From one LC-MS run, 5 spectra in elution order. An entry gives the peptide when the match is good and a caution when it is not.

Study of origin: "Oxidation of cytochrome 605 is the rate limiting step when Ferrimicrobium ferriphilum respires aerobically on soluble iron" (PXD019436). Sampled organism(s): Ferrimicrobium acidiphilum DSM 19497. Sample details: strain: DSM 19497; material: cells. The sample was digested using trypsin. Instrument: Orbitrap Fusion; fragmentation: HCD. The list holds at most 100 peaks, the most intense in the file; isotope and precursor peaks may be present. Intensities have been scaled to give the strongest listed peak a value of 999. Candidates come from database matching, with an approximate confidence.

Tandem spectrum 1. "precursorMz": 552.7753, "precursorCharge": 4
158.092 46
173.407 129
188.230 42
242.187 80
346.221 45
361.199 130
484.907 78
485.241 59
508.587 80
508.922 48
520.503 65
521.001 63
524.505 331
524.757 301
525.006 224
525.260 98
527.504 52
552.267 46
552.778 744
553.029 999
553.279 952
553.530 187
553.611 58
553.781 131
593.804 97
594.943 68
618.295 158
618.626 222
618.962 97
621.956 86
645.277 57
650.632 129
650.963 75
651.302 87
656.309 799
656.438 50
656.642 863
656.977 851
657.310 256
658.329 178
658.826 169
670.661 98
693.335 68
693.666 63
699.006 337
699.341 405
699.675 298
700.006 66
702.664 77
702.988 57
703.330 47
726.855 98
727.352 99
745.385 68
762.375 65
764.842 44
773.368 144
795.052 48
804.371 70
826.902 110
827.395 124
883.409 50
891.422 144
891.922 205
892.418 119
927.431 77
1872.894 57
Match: IKNAQ[Deamidated]EAHEAIRPSGDEWR
Posterior probability: 90%
Alternatives: IKN[Deamidated]AQEAHEAIRPSGDEWR, probability 10%
Positional isomers that this scan does not fully resolve.
Molecular formula: C94H146N30O32 | Precursor mass error: +0.1 ppm | Cleavages seen: 10 of 18
Fragment assignments (best match): 158.092 -> y1-NH3, 242.187 -> b2, 361.199 -> y2, 484.907 -> y12(3+), 485.241 -> y12(3+) M+1, 508.587 -> y13(3+), 508.922 -> y13(3+) M+1, 524.505 -> y18(4+), 524.757 -> y18(4+) M+1, 525.006 -> y18(4+) M+2, 525.260 -> y18(4+) M+3, 552.778 -> precursor(4+), 553.029 -> precursor(4+) M+1, 553.279 -> precursor(4+) M+2, 553.530 -> precursor(4+) M+3, 593.804 -> y10(2+), 618.295 -> y16(3+), 618.626 -> y16(3+) M+1, 618.962 -> y16(3+) M+2, 645.277 -> y5-NH3, 656.309 -> y17(3+), 656.642 -> y17(3+) M+1, 656.977 -> y17(3+) M+2, 657.310 -> y17(3+) M+3, 658.329 -> y11(2+), 658.826 -> y11(2+) M+1, 699.006 -> y18(3+), 699.341 -> y18(3+) M+1, 699.675 -> y18(3+) M+2, 700.006 -> y18(3+) M+3, 726.855 -> y12(2+), 727.352 -> y12(2+) M+1, 762.375 -> y13(2+), 826.902 -> y14(2+), 891.422 -> y15(2+), 891.922 -> y15(2+) M+1, 892.418 -> y15(2+) M+2

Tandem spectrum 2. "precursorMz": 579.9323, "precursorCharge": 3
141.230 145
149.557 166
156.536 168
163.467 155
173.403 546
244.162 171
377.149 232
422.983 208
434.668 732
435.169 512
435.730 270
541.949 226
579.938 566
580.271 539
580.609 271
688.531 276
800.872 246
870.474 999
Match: HYAEHDDPSSPEVVR
Posterior probability: 60%
Alternatives: nothing close
Fragment assignments: 434.668 -> b7(2+), 435.169 -> b7(2+) M+1, 579.938 -> precursor(3+), 580.271 -> precursor(3+) M+1, 580.609 -> precursor(3+) M+2, 800.872 -> y14(2+), 870.474 -> y8

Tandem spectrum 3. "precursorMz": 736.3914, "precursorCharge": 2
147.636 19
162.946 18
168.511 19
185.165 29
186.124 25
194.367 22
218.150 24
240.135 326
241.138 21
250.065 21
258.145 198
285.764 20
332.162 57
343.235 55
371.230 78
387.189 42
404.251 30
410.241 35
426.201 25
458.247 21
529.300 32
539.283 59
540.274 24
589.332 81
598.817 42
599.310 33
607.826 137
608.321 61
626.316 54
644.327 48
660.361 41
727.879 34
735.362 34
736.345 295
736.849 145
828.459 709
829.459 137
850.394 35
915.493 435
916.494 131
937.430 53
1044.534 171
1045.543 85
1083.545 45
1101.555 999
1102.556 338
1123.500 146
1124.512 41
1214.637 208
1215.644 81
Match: GTVIGESPAAGQSVAK
Posterior probability: 99%
Alternatives: nothing close
Molecular formula: C62H106N18O23 | Precursor mass error: +0.3 ppm | Cleavages seen: 8 of 15
Fragment assignments: 218.150 -> y2, 240.135 -> b3-H2O, 241.138 -> b3-H2O M+1, 258.145 -> b3, 343.235 -> a4, 371.230 -> b4, 387.189 -> internal IGES, 404.251 -> y4, 410.241 -> b5-H2O, 458.247 -> y10(2+), 539.283 -> b6-H2O, 589.332 -> y6, 598.817 -> y13-H2O(2+), 599.310 -> y13-NH3(2+), 607.826 -> y13(2+), 626.316 -> b7-H2O, 644.327 -> b7, 727.879 -> precursor-NH3(2+), 828.459 -> y9, 829.459 -> y9 M+1, 915.493 -> y10, 916.494 -> y10 M+1, 1044.534 -> y11, 1045.543 -> y11 M+1, 1083.545 -> y12-H2O, 1101.555 -> y12, 1102.556 -> y12 M+1, 1214.637 -> y13, 1215.644 -> y13 M+1

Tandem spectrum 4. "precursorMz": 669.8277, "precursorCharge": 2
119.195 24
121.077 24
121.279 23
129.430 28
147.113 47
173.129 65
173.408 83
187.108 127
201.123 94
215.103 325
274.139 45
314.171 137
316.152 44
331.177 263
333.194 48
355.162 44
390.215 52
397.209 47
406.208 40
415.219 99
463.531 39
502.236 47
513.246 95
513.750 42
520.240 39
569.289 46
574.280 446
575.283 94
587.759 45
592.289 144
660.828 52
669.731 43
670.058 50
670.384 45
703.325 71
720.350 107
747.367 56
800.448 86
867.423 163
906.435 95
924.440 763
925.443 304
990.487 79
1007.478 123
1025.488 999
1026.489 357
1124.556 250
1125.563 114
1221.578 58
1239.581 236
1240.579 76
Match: VDVTGFQW[Oxidation]GWK
Posterior probability: 70%
Alternatives: nothing close
Fragment assignments: 147.113 -> y1, 173.129 -> internal VT-CO, 187.108 -> a2, 201.123 -> internal VT, 215.103 -> b2, 314.171 -> b3, 316.152 -> internal DVT, 333.194 -> y2, 390.215 -> y3, 397.209 -> b4-H2O, 415.219 -> b4, 513.246 -> y8(2+), 513.750 -> y8(2+) M+1, 574.280 -> y4-H2O, 575.283 -> y4-H2O M+1, 592.289 -> y4, 660.828 -> precursor-H2O(2+), 703.325 -> y5-NH3, 720.350 -> y5, 747.367 -> b7, 867.423 -> y6, 924.440 -> y7, 925.443 -> y7 M+1, 1007.478 -> y8-H2O, 1025.488 -> y8, 1026.489 -> y8 M+1, 1124.556 -> y9, 1125.563 -> y9 M+1, 1221.578 -> y10-H2O, 1239.581 -> y10, 1240.579 -> y10 M+1

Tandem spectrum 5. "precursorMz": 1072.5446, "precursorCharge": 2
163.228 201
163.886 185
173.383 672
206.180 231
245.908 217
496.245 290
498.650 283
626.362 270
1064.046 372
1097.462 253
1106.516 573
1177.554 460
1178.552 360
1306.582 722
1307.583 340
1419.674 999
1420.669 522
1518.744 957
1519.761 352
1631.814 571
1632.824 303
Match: QGLDVIVIEATEATAQ[Deamidated]AGSNR
Posterior probability: 55%
Alternatives: QGLDVIVIEATEATAQAGSN[Deamidated]R, probability 25%
Positional isomers that this scan does not fully resolve.
Fragment assignments (best match): 496.245 -> b5-NH3, 626.362 -> b6, 1064.046 -> precursor-NH3(2+), 1106.516 -> y11, 1177.554 -> y12, 1178.552 -> y12 M+1, 1306.582 -> y13, 1307.583 -> y13 M+1, 1419.674 -> y14, 1420.669 -> y14 M+1, 1518.744 -> y15, 1631.814 -> y16, 1632.824 -> y16 M+1